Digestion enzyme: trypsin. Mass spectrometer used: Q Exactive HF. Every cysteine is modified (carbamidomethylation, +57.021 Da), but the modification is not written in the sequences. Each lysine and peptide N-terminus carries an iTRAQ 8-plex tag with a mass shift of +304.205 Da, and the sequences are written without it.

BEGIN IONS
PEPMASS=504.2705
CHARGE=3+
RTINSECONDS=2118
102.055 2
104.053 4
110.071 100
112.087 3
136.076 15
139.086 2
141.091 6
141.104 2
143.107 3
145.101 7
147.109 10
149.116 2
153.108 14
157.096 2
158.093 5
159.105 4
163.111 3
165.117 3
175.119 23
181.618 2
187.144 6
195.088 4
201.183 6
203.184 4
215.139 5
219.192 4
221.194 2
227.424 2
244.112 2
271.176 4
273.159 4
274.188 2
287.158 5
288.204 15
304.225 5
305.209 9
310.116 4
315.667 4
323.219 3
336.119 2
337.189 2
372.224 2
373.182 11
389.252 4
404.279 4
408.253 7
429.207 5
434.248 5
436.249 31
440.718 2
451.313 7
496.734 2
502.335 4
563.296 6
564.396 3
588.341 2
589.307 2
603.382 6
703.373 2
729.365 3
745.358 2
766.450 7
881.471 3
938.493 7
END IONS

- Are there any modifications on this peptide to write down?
  No modifications to list.

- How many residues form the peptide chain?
  Number of residues: 10.

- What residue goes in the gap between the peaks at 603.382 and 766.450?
  The peaks are 163.068 apart, matching tyrosine (Y) with residue mass 163.063.

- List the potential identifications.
  MHGDYTLTLR, 0.99

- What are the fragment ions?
  - imm(M), 104.053
- imm(H), 110.071
- imm(R-NH3), 112.087
- imm(Y), 136.076
- y1-NH3, 158.093
- y1, 175.119
- internal TL-CO, 187.144
- internal HG, 195.088
- internal TL, 215.139
- y2-NH3, 271.176
- b2 2+, 287.158
- y2, 288.204
- internal HGD, 310.116
- b3 2+, 315.667
- internal GDY, 336.119
- y3-NH3, 372.224
- b4 2+, 373.182
- y3, 389.252
- a1, 408.253
- b1, 436.249
- y4, 502.335
- y5, 603.382
- b4, 745.358
- y6, 766.450
- y7, 881.471
- y8, 938.493

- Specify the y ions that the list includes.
  y1, y2, y3, y4, y5, y6, y7 and y8.

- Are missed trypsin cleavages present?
  Zero missed sites.

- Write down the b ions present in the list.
  b1, b2, b3 and b4.

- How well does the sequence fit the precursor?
  With a calculated m/z of 504.2712, the error comes to -1.3 ppm.